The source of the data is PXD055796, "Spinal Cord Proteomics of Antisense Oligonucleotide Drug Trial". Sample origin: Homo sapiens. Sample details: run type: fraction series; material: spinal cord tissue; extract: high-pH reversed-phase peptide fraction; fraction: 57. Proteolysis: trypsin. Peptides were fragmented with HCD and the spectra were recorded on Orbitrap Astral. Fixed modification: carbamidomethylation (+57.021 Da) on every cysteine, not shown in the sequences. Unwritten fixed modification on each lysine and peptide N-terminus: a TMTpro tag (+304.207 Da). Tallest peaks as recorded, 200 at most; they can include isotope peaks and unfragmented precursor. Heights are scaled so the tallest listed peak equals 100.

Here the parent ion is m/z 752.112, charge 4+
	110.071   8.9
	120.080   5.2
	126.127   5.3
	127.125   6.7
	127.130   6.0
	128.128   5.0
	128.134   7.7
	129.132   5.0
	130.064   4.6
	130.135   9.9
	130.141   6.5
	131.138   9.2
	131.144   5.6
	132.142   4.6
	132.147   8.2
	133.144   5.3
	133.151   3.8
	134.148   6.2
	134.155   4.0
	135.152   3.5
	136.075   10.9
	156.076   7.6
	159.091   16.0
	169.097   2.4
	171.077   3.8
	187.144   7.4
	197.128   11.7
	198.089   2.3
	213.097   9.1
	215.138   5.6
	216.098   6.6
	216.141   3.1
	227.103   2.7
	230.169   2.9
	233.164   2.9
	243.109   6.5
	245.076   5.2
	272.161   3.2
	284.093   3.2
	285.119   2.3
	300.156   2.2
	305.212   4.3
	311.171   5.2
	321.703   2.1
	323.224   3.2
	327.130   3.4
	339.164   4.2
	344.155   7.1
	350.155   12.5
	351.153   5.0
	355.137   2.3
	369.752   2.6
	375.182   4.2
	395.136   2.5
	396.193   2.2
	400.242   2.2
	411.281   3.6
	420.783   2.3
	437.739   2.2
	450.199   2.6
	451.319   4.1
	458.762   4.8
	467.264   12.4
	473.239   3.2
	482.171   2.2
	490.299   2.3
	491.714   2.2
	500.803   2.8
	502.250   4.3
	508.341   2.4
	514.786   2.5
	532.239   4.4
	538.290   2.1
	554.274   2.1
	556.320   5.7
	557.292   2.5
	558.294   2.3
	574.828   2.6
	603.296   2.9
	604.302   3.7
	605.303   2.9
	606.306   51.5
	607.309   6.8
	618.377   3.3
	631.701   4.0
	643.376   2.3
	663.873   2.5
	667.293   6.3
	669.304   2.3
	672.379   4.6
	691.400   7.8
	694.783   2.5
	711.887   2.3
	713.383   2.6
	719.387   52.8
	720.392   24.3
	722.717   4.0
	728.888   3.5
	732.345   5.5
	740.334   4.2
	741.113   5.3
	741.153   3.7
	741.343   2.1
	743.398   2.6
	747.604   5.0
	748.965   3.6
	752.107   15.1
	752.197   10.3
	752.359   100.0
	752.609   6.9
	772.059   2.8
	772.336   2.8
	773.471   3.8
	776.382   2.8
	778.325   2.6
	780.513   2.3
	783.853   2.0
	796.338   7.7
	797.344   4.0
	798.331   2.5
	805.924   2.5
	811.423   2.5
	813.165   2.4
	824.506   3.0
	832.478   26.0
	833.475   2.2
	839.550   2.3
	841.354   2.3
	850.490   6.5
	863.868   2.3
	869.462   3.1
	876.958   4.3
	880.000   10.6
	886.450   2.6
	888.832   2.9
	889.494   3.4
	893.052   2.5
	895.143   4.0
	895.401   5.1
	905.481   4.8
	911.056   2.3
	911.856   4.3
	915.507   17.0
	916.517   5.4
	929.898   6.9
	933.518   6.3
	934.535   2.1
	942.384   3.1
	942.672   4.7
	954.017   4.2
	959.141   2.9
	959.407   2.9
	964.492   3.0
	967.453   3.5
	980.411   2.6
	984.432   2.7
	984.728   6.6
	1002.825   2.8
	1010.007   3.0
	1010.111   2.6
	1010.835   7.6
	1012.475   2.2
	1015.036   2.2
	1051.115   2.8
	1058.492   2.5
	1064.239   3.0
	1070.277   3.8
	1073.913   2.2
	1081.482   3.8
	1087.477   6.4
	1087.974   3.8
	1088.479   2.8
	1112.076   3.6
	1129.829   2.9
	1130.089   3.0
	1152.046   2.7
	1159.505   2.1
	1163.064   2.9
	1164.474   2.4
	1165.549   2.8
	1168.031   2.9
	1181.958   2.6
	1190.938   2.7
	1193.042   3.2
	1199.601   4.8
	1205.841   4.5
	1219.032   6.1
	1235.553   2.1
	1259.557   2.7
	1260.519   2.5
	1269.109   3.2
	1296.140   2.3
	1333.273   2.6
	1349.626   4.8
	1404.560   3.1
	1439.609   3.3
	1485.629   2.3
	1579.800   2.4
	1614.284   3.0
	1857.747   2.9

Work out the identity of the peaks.
y1 = 156.076, y2 = 213.097, y3 = 350.155, y6 = 667.293, y7 = 796.338, y8 = 959.407, y11++ = 694.783, y15++ = 929.898, y16++ = 980.411, y18++ = 1087.477, b3 = 606.306, b4 = 719.387, b5 = 832.478, b6 = 933.518, y6-CH4SO = 603.296, y7-CH4SO = 732.345, y7-H2O = 778.325, y8-CH4SO = 895.401, y9-CH4SO = 1081.482, y14-H2O++ = 863.868, b6-H2O = 915.507, precursor-H2O++++ = 747.604, precursor++++ = 752.107, internal IT-CO = 187.144, internal IT-H2O = 197.128, internal IT = 215.138, internal TN = 216.098, internal NQ = 243.109, internal DE = 245.076, internal TNQ = 344.155, imm. H = 110.071, imm. Y = 136.075, imm. W = 159.091, tag ion = 305.212, reporter ion = 126.127, reporter ion = 127.125, reporter ion = 127.130, reporter ion = 128.128, reporter ion = 128.134, reporter ion = 129.132, reporter ion = 130.135, reporter ion = 130.141, reporter ion = 131.138, reporter ion = 131.144, reporter ion = 132.142, reporter ion = 132.147, reporter ion = 133.144, reporter ion = 133.151, reporter ion = 134.148, reporter ion = 134.155, reporter ion = 135.152, b3 13C = 607.309, b4 13C = 720.392, y7 13C = 797.344, b5 13C = 833.475, b6-H2O 13C = 916.517, y18++ 13C = 1087.974, y18++ 13C2 = 1088.479

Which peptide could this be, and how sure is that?
EGDIITLTNQIDENWYEGM(ox)LHGH - firm

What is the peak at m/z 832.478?
The peak at m/z 832.478 is b5: the first 5 residues (EGDII), charge 1+.

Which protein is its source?
Endophilin-A1 (SH3GL2, Q99962), residues 313 to 335.

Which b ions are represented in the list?
b3, b4, b5 and b6.

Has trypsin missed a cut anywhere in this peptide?
No missed cleavages.